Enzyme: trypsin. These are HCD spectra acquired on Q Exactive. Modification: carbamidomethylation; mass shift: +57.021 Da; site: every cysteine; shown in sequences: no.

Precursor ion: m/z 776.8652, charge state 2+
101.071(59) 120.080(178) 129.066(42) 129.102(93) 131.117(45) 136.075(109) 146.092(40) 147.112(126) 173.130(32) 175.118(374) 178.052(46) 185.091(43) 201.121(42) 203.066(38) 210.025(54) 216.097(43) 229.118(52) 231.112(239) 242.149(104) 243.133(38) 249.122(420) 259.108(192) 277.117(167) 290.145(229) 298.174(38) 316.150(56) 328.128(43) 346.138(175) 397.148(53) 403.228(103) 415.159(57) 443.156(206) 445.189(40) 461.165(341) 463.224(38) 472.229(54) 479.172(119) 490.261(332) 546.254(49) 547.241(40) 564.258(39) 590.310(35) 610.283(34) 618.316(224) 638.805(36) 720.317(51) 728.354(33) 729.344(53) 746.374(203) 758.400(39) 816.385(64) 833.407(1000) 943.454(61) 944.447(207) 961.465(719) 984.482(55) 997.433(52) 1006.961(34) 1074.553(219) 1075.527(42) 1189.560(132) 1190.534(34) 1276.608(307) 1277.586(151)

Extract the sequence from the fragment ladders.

Converting the precursor at m/z 776.8652 (2+) to neutral mass gives 1551.716 Da.

y series, C-terminal end first, starting from the mass of water plus a proton (19.018):
y1 175.118: +156.100 = R
y2 290.145: +115.027 = D
y3 403.228: +113.083 = L/I
y4 490.261: +87.033 = S
y5 618.316: +128.055 = Q
y6 746.374: +128.058 = Q
y7 833.407: +87.033 = S
y8 961.465: +128.058 = Q
y9 1074.553: +113.088 = L/I
y11 1276.608: +202.055 = a gap (could be D + S, in either order)
Whole peptide (MH+) minus the last y ion: 276.12 = a gap (could be E + F, in either order)

From the N-terminus, the b series, with one proton (1.007) as its origin:
b2 277.117: +276.110 = a gap (could be E + F, in either order)
b4 479.172: +202.055 = a gap (could be D + S, in either order)
b6 720.317: +241.145 = a gap (could be L/I + Q, in either order)

The steps fix (276.110 Da)(202.055 Da)LQSQQSLDR, where a mass stands for residues that they leave open. Leu and Ile weigh the same, so both are written L.

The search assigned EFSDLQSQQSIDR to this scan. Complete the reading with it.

276.110 = EF (calculated 276.111)
202.055 = SD (calculated 202.059)
The whole peptide comes to 1551.717 Da, against 1551.716 measured.

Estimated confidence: 99%
Fragment assignments:
101.071  immonium Q
120.080  immonium F
175.118  y1
201.121  int(SI)
203.066  int(SD)
216.097  int(QS)
229.118  int(DL)
242.149  int(LQ)
249.122  a2
259.108  b2-H2O
277.117  b2
290.145  y2
316.150  int(SDL)
346.138  b3-H2O
403.228  y3
461.165  b4-H2O
472.229  y8-H2O++
479.172  b4
490.261  y4
618.316  y5
638.805  y11++
720.317  b6
729.344  y6-NH3
746.374  y6
816.385  y7-NH3
833.407  y7
943.454  y8-H2O
944.447  y8-NH3
961.465  y8
1074.553  y9
1276.608  y11